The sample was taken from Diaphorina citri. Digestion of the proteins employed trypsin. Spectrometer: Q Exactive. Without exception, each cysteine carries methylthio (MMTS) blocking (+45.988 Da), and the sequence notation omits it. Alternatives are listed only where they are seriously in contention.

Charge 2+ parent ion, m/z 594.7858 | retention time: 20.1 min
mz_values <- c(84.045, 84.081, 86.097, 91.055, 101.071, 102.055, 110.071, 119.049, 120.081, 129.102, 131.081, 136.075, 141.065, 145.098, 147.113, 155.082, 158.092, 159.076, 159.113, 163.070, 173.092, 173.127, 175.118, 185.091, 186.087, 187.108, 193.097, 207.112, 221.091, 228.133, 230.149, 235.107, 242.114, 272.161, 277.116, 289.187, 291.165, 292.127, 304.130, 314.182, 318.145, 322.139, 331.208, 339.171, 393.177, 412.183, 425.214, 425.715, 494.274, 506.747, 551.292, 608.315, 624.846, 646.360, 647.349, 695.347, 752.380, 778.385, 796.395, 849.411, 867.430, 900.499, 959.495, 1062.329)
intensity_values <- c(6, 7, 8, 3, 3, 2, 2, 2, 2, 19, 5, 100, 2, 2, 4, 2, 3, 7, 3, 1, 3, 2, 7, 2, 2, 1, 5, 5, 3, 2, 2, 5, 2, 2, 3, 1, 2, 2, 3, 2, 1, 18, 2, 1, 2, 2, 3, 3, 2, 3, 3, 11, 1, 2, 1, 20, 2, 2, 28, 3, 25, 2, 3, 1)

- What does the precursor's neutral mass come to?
  Neutral mass = 2 × (m/z − 1.00728) = 1187.557 Da.

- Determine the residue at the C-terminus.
  Arginine, R.

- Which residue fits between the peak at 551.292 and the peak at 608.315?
  That is a gap of 57.023, so it matches glycine (G) (residue mass 57.021).

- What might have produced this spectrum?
  #1 TGYATSGGYGVR | 99%

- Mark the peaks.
  * 131.081 = a2
* 136.075 = immonium Y
* 141.065 = b2-H2O
* 145.098 = internal AT-CO
* 155.082 = internal AT-H2O
* 158.092 = y1-NH3
* 159.076 = b2
* 173.092 = internal AT
* 175.118 = y1
* 193.097 = internal GY-CO
* 207.112 = internal YA-CO
* 221.091 = internal GY
* 235.107 = internal YA
* 292.127 = internal GYA
* 304.130 = b3-H2O
* 314.182 = y3-NH3
* 322.139 = b3
* 331.208 = y3
* 339.171 = y7-H2O^2+
* 393.177 = b4
* 425.214 = y9-H2O^2+
* 494.274 = y4
* 506.747 = y10-H2O^2+
* 551.292 = y5
* 608.315 = y6
* 695.347 = y7
* 778.385 = y8-H2O
* 796.395 = y8
* 867.430 = y9

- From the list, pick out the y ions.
  y1, y3, y4, y5, y6, y7, y8 and y9.

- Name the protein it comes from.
  Uncharacterized protein LOC113466544 (LOC113466544, A0A3Q0IT82), residues 411 to 422; number of other genes with the same peptide: 1.

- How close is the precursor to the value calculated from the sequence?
  The error is 0.0 ppm, given a calculated m/z of 594.7858.